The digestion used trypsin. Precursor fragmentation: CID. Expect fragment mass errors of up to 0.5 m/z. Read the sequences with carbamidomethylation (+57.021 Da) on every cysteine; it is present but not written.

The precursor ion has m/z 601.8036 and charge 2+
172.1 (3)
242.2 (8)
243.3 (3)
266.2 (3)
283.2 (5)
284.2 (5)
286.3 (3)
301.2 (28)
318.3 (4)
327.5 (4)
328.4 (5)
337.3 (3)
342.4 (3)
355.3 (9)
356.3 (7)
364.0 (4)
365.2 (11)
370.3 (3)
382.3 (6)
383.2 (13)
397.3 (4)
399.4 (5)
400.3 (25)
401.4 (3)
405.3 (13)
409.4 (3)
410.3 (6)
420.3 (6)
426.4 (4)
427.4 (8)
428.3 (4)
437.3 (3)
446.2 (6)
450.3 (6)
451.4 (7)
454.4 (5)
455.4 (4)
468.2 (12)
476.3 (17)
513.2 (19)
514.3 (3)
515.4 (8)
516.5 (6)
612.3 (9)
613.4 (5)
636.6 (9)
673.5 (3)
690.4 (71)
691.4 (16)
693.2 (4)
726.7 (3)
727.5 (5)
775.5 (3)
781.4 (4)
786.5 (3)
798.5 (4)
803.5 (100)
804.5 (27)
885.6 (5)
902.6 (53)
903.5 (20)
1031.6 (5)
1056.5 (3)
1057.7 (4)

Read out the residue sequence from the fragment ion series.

Precursor m/z 601.8036, charge 2+, neutral mass 1201.593 Da.

For the y series, read from the C-terminus and start from water plus a proton (19.018):
y ion 318.3: +299.3 = a gap consistent with L/I + W
y ion 405.3: +87.0 = S
y ion 476.3: +71.0 = A
y ion 690.4: +214.1 = a gap consistent with D + V, or L/I + T
y ion 803.5: +113.1 = L/I
y ion 902.6: +99.1 = V
y ion 1031.6: +129.0 = E
Intact peptide (MH+) less the final y ion: 171.0 = a gap consistent with G + N

Start at 1.007 (a proton) and follow the b series from the N-terminus:
b2 172.1: +171.1 = a gap consistent with G + N
b3 301.2: +129.1 = E
b4 400.3: +99.1 = V
b5 513.2: +112.9 = L/I
b6 612.3: +99.1 = V
b7 727.5: +115.2 = D
b8 798.5: +71.0 = A
b ion 1056.5: +258.0 = a mass that would fit E + E
Delta (MH+ - H2O - last b): 128.1 = K/Q

From b 1056.5, y 318.3 and the neutral mass: 171.2 = a gap consistent with G + N

Reading, N- to C-terminus: <gap 171.1>EVLVDAS<gap 171.2>(K/Q) (unresolved stretches are given as masses). Leu and Ile weigh the same, so both are written L.

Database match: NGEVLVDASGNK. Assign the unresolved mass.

- NG: calculated 171.064, observed 171.1
- GN: calculated 171.064, observed 171.2
Its calculated mass is 1201.594 Da, and the precursor gives 1201.593.

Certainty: 0.99
Interpreted peaks:
172.1 → b2
283.2 → b3-H2O
284.2 → b3-NH3
301.2 → b3
318.3 → y3
382.3 → b4-H2O
383.2 → b4-NH3
400.3 → b4
401.4 → b4 iso1
405.3 → y4
476.3 → y5
513.2 → b5
514.3 → b5 iso1
612.3 → b6
690.4 → y7
691.4 → y7 iso1
727.5 → b7
781.4 → b8-NH3
786.5 → y8-NH3
798.5 → b8
803.5 → y8
804.5 → y8 iso1
902.6 → y9
903.5 → y9 iso1
1031.6 → y10
1056.5 → b11